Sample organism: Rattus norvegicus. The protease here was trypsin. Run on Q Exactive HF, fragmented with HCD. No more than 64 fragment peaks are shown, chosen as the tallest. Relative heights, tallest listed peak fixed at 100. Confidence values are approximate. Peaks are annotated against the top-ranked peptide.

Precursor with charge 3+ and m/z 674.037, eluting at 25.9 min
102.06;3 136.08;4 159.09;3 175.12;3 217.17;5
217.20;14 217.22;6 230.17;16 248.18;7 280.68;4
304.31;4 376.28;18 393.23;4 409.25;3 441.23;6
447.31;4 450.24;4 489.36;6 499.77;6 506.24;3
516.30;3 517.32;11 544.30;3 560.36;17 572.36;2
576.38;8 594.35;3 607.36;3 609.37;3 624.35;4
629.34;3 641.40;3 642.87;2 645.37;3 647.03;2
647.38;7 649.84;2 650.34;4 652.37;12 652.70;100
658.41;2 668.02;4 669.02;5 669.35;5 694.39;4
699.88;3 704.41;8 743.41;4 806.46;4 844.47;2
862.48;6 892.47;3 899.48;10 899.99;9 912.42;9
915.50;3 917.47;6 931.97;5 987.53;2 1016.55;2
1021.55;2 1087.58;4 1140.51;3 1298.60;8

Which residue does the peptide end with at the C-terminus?
Lysine, i.e. K.

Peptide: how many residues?
It has 17 residues.

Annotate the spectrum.
376.28: y1
560.36: y3
280.68: y3++
704.41: y5
862.48: y7
517.32: b3
743.41: b5
917.47: b7
1016.55: b8
1087.58: b9
844.47: y7-H2O
915.50: y8-H2O
987.53: y9-NH3
899.48: b7-H2O
668.02: precursor-H2O+++
102.06: Imm-E
230.17: cleaved tag

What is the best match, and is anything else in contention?
(+229.16)-TSVPESSVAAGTGSPSK(+229.16)
Assignment confidence: 0.99

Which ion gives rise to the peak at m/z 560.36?
Ion: y3. m/z: 560.36. Corresponds to the last 3 residues (PSK), charge 1+.

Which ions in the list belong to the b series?
b3, b5, b7, b8 and b9.

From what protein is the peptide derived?
LIM and calponin homology domains 1 (Limch1, A0A8I5XVC5), residues 960 to 976.

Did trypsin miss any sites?
No missed cleavages.